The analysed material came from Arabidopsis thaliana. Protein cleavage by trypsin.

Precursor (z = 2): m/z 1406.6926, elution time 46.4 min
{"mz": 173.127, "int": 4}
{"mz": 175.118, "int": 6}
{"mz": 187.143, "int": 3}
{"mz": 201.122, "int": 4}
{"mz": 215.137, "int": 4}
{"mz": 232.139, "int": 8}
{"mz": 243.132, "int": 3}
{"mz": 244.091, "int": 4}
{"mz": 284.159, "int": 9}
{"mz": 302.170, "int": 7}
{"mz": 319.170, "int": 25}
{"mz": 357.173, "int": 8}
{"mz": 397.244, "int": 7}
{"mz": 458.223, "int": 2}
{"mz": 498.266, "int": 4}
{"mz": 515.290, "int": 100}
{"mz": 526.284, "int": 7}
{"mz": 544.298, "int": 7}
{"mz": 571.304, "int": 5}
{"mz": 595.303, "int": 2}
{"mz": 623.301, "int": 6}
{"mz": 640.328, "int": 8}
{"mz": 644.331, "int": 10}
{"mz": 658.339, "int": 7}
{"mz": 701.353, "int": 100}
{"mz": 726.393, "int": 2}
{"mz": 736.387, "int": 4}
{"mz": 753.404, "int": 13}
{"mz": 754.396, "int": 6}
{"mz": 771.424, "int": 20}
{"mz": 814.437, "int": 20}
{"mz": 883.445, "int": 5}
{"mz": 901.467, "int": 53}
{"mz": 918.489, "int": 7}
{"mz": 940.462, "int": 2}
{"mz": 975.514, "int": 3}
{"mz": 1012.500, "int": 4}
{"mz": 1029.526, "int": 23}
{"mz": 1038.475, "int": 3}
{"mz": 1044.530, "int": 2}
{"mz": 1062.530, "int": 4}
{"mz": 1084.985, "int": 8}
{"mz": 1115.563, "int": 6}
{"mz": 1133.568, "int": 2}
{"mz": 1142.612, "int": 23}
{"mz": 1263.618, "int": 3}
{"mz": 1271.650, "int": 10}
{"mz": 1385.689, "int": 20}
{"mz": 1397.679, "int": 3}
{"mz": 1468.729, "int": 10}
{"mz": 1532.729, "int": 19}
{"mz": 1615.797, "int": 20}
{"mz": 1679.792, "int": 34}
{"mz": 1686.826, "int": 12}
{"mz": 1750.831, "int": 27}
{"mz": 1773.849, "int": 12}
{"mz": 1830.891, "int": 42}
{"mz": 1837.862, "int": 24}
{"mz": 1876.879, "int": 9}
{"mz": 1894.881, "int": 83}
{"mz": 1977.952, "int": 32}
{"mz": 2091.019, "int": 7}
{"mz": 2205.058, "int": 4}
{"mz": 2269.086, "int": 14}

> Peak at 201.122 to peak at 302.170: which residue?
They sit 101.048 apart, and that matches threonine (T) (residue mass 101.048).

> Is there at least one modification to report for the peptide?
Yes. On the peptide: oxidation on M13.

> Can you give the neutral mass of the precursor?
2811.371 Da, obtained as 2 × (m/z − 1.00728).

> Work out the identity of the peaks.
701.353: y7, 515.290: y5, 1894.881: y18, 901.467: y9, 1830.891: y18-64, 1679.792: y15, 1977.952: y19-64, 1750.831: y16, 319.170: y3, 1837.862: y17, 1029.526: y10, 1142.612: y11, 1615.797: y15-64, 1385.689: y13, 814.437: y8, 771.424: b7, 1532.729: y14, 2269.086: y21, 753.404: b7-18, 1686.826: y16-64, 1468.729: y14-64, 644.331: y6, 1271.650: y12, 1876.879: y18-18, 284.159: b3-18, 640.328: b6-18, 357.173: int(LEN), 232.139: y2, 526.284: b5-18, 658.339: b6, 918.489: b8, 397.244: b4-18, 544.298: b5, 302.170: b3, 175.118: y1, 754.396: b7-17, 1115.563: b11-18, 215.137: int(LT), 1012.500: y10-17, 498.266: y5-17, 1062.530: b10, 201.122: b2, 173.127: a2, 244.091: int(EN), 187.143: int(LT-28), 243.132: int(LE), 975.514: b9, 1263.618: b12-17, 1397.679: prec-18^2+, 458.223: int(TLEN), 1133.568: b11, 1044.530: b10-18

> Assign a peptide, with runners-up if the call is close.
SLTLENLFGSAFM[Oxidation]NELQSIGEPVSGR
Confidence: confident

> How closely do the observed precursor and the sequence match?
Theory gives m/z 1406.6947; the error is then -1.5 ppm.

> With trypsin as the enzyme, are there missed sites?
No missed sites.

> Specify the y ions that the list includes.
y1, y2, y3, y5, y6, y7, y8, y9, y10, y11, y12, y13, y14, y15, y16, y17, y18 and y21.

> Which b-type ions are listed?
b2, b3, b5, b6, b7, b8, b9, b10 and b11.